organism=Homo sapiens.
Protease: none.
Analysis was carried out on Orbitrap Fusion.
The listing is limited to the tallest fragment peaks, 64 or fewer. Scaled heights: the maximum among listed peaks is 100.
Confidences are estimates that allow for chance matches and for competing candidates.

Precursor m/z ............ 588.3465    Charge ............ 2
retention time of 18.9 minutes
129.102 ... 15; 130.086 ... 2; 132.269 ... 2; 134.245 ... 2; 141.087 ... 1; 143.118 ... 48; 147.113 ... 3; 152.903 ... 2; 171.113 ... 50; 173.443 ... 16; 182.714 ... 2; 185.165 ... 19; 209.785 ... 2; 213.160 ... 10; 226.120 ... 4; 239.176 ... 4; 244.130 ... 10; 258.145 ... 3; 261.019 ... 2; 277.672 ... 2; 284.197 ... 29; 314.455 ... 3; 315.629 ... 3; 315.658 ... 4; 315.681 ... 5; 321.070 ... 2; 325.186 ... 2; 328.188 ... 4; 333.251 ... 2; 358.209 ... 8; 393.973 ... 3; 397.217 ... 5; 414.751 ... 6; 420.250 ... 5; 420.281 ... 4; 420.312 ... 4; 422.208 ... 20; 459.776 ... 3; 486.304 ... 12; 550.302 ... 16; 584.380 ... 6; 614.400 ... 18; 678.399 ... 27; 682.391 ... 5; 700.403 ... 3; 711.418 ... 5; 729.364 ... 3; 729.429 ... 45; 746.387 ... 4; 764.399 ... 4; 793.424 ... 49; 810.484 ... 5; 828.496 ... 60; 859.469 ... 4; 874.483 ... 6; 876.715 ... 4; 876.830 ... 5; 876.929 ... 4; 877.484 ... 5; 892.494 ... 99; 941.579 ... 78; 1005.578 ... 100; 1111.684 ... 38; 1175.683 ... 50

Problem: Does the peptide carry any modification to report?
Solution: Yes, modified as follows: oxidation on M8.

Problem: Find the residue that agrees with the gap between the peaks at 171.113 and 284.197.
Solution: The spacing comes out at 113.084. That corresponds to leucine or isoleucine (L/I), residue mass 113.084.

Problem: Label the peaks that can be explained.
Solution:
y8	1005.578
y7	892.494
y8-CH4SO	941.579
y7-CH4SO	828.496
b2	171.113
p	1175.683
y6	793.424
a2	143.118
y6-CH4SO	729.429
b3	284.197
y5	678.399
y3	422.208
int(VI-CO)	185.165
y5-CH4SO	614.400
y4	550.302
y1-H2O	129.102
y4-CH4SO	486.304
int(VI)	213.160
int(DK)	244.130
y3-CH4SO	358.209
y7-H2O	874.483
y6^2	397.217
int(IVD)	328.188
y2-NH3	258.145
y1	147.113
y1-NH3	130.086

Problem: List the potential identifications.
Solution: AVIVDKKM[Oxidation]QK 99%